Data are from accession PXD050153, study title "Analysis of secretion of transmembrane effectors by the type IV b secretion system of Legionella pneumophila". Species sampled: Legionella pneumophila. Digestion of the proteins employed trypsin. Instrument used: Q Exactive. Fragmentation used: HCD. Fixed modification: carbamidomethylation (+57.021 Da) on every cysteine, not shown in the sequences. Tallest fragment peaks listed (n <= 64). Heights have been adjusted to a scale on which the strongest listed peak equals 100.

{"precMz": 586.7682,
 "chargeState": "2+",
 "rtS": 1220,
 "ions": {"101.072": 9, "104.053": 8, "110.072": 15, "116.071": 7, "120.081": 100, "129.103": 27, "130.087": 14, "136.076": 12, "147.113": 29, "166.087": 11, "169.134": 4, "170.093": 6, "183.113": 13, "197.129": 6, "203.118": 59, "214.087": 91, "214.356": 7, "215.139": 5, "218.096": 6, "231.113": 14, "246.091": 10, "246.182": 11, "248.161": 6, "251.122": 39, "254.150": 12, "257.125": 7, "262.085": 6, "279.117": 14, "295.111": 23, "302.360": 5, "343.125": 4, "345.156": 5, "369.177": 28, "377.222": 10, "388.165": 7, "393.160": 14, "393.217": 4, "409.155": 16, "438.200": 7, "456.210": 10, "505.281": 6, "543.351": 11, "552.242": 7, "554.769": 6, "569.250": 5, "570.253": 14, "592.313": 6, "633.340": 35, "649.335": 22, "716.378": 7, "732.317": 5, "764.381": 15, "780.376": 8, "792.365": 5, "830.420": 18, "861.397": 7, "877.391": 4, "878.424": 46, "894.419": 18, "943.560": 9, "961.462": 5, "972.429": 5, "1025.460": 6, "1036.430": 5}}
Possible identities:
- FM(ox)NMGAQMVK [75%]
- FMNM(ox)GAQMVK [15%]
- FMNMGAQM(ox)VK [10%]
Positional isomers that this scan does not fully resolve.
Peaks accounted for, taking the likeliest candidate:
m/z 101.07: imm. Q
m/z 104.05: imm. M
m/z 120.08: imm. F
m/z 129.10: y1-H2O
m/z 130.09: y1-NH3
m/z 147.11: y1
m/z 231.11: b2-CH4SO
m/z 246.18: y2
m/z 257.13: internal-GAQ
m/z 295.11: b2
m/z 345.16: b3-CH4SO
m/z 377.22: y3
m/z 388.17: internal-MGAQ
m/z 409.16: b3
m/z 505.28: y4
m/z 554.77: precursor-CH4SO²⁺
m/z 633.34: y6
m/z 732.32: b7-CH4SO
m/z 764.38: y7
m/z 861.40: y8-NH3
m/z 878.42: y8
m/z 961.46: y9-CH4SO
m/z 1025.46: y9